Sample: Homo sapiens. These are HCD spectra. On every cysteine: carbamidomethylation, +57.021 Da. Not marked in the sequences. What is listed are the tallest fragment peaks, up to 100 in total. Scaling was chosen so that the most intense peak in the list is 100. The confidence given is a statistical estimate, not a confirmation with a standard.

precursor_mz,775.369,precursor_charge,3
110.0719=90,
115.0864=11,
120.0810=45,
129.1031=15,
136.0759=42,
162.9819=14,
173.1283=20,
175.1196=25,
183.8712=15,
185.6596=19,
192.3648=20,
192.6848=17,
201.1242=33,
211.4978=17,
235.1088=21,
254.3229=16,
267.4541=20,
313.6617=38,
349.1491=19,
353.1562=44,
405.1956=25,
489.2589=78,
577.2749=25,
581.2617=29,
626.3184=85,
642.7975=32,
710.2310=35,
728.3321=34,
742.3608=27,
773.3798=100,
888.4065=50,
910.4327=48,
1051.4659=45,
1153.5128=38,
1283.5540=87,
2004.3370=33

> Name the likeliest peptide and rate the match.
SQHLDFISIMTYDFHGAWR [0.99]

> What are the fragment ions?
m/z 175.1196: y1
m/z 489.2589: y4
m/z 626.3184: y5
m/z 313.6617: y5^2+
m/z 773.3798: y6
m/z 888.4065: y7
m/z 1051.4659: y8
m/z 1283.5540: y10
m/z 353.1562: b3
m/z 581.2617: b5
m/z 728.3321: b6
m/z 910.4327: b8-H2O
m/z 173.1283: int(IS-CO)
m/z 201.1242: int(IS)
m/z 110.0719: imm. H
m/z 120.0810: imm. F
m/z 136.0759: imm. Y

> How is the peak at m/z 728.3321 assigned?
The peak at m/z 728.3321 is assigned to b6, which represents the first 6 residues (SQHLDF), charge 1+.

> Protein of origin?
Chitinase-3-like protein 1 (CHI3L1, P36222), residues 195 to 213.

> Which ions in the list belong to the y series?
y1, y4, y5, y6, y7, y8 and y10.

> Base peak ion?
The ion at m/z 773.3798 is y6, corresponding to the last 6 residues (FHGAWR), charge 1+.